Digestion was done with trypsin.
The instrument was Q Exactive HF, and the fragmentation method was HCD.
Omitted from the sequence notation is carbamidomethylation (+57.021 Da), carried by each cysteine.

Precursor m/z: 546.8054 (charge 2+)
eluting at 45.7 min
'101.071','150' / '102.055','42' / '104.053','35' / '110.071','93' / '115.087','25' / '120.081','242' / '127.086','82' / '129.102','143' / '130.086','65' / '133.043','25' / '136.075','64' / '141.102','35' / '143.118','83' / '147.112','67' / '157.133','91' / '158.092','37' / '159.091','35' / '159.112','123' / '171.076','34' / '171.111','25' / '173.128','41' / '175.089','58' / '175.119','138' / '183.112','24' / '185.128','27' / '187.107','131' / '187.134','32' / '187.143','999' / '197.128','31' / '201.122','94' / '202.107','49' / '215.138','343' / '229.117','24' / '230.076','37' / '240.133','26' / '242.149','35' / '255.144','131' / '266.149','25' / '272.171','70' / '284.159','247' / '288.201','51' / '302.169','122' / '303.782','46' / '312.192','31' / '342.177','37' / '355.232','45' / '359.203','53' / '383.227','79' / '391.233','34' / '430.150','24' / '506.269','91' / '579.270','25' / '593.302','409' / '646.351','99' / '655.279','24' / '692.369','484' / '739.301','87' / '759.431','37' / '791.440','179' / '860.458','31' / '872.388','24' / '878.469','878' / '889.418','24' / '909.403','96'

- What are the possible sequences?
  TLSVVSFSPR
Probability: 99%

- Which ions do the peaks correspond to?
    175.119 y1
  272.171 y2
  359.203 y3
  506.269 y4
  593.302 y5
  692.369 y6
  791.440 y7
  878.469 y8
  215.138 b2
  302.169 b3
  158.092 y1-NH3
  255.144 y2-NH3
  342.177 y3-NH3
  860.458 y8-H2O
  197.128 b2-H2O
  284.159 b3-H2O
  383.227 b4-H2O
  187.143 a2
  159.112 int. SV-CO
  173.128 int. LS-CO
  183.112 int. LS-H2O
  187.107 int. SV
  201.122 int. LS
  120.081 imm. F

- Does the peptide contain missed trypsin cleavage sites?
  No site was missed.